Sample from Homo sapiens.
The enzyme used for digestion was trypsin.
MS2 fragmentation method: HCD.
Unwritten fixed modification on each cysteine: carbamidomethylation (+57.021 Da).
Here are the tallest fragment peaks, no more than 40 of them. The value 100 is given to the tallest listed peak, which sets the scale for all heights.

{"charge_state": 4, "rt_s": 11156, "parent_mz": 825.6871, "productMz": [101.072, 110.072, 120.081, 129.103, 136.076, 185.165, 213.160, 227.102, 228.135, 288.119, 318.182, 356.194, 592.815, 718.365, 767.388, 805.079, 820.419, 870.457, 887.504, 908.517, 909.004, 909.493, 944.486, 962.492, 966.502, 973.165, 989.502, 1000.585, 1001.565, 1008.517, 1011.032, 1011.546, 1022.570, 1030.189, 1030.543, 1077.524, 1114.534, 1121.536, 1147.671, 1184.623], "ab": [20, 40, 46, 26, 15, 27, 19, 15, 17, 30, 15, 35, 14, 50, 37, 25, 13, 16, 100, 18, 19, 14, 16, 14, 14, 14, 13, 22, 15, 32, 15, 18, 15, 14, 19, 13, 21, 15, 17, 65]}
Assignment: VLGNPKSDEMNVKVLDFEHFLPMLQTVAK - 0.60
Fragment matches:
101.072 → Imm-Q
110.072 → Imm-H
120.081 → Imm-F
129.103 → y1-H2O
185.165 → a2
213.160 → b2
718.365 → b19^3
767.388 → b20^3
805.079 → b21^3
870.457 → b16^2
887.504 → y8
1000.585 → y9
1008.517 → b18^2
1147.671 → y10